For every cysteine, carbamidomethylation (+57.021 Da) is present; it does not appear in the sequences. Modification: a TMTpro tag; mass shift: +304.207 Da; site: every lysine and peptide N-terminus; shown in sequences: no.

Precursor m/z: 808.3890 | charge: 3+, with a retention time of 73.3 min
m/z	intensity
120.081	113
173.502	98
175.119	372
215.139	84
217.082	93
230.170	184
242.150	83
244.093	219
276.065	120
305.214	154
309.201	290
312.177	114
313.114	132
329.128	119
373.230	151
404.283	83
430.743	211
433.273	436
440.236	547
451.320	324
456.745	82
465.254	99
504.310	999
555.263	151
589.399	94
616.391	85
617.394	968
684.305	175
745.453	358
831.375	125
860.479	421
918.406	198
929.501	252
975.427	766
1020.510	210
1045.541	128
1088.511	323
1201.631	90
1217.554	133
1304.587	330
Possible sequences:
- QALQDCVSELGSFEDQHR (confidence 99%)
Precursor error: -2.3 ppm
Share of listed intensity explained: 76%
Bonds covered: 17 of 17
Taxon: Rattus norvegicus
Order taken from the database: none
Peaks accounted for:
m/z 175.119: y1
m/z 312.177: y2
m/z 440.236: y3
m/z 555.263: y4
m/z 684.305: y5
m/z 831.375: y6
m/z 918.406: y7
m/z 975.427: y8
m/z 1088.511: y9
m/z 1217.554: y10
m/z 1304.587: y11
m/z 433.273: b1
m/z 504.310: b2
m/z 617.394: b3
m/z 745.453: b4
m/z 860.479: b5
m/z 1020.510: b6
m/z 589.399: a3
m/z 217.082: internal-SE
m/z 242.150: internal-LQ
m/z 244.093: internal-QD
m/z 276.065: internal-DC
m/z 120.081: imm(F)
m/z 305.214: cleaved tag

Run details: Sample source (organism): Rattus norvegicus. The peptides come from proteins digested with trypsin. Instrument: Orbitrap Fusion; fragmentation: HCD.